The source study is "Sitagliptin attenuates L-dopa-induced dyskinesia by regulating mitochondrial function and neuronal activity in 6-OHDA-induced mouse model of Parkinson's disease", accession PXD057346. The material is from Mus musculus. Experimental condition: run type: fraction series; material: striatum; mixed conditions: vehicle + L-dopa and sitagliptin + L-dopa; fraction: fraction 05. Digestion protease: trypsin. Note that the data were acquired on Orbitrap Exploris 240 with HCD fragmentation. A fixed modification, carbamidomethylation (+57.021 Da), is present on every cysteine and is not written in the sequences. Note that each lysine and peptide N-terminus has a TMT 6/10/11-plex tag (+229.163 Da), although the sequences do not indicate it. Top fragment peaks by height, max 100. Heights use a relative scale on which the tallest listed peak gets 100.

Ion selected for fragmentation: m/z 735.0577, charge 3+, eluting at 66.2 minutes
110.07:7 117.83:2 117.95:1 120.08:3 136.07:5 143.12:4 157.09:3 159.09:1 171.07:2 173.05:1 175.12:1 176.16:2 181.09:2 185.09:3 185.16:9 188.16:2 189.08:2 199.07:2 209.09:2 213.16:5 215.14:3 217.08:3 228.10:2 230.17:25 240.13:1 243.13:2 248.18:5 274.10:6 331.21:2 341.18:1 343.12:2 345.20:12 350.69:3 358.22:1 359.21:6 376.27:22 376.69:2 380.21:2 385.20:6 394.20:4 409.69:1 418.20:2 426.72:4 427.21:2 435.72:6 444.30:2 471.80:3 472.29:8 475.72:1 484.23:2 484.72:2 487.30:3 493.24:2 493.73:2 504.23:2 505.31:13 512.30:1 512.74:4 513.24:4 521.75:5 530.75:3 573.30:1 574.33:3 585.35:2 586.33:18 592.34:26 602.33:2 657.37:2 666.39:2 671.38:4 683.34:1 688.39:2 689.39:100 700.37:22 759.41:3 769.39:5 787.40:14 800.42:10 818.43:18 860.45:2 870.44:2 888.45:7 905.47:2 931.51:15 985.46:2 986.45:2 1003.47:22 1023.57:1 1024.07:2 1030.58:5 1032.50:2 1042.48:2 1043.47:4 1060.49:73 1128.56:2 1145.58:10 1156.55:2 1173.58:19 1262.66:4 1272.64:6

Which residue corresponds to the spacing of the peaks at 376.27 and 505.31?
The residue mass of glutamate (E) is 129.04, which matches the gap of 129.04.

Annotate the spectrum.
  376.27 y1 +K
  505.31 y2 +E
  592.34 y3 +S
  689.39 y4 +P
  345.20 y4++
  818.43 y5 +E
  931.51 y6 +I
  1030.58 y7 +V
  359.21 b1 +E
  472.29 b2 +L
  586.33 b3 +N
  700.37 b4 +N
  787.40 b5 +S
  888.45 b6 +T
  1003.47 b7 +N(+0.98)
  1060.49 b8 +G
  1173.58 b9 +I
  1272.64 b10 +V
  487.30 y2-H2O
  574.33 y3-H2O
  671.38 y4-H2O
  800.42 y5-H2O
  683.34 b4-NH3
  769.39 b5-H2O
  870.44 b6-H2O
  985.46 b7-H2O
  986.45 b7-NH3
  1042.48 b8-H2O
  1043.47 b8-NH3
  1156.55 b9-NH3
  331.21 a1
  444.30 a2
  759.41 a5
  860.45 a6
  1032.50 a8
  1145.58 a9
  157.09 int(PS-CO)
  171.07 int(ST-H2O)
  173.05 int(N(+0.98)G)
  185.09 int(PS)
  185.16 int(IV-CO)
  189.08 int(ST)
  199.07 int(TN(+0.98)-H2O)
  213.16 int(IV)
  215.14 int(IE-CO)
  217.08 int(TN(+0.98))
  243.13 int(IE)
  274.10 int(TN(+0.98)G)
  385.20 int(N(+0.98)GIV)
  427.21 int(IEPS)
  230.17 intact tag

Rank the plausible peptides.
ELNNSTN(+0.98)GIVIEPSEK (99%)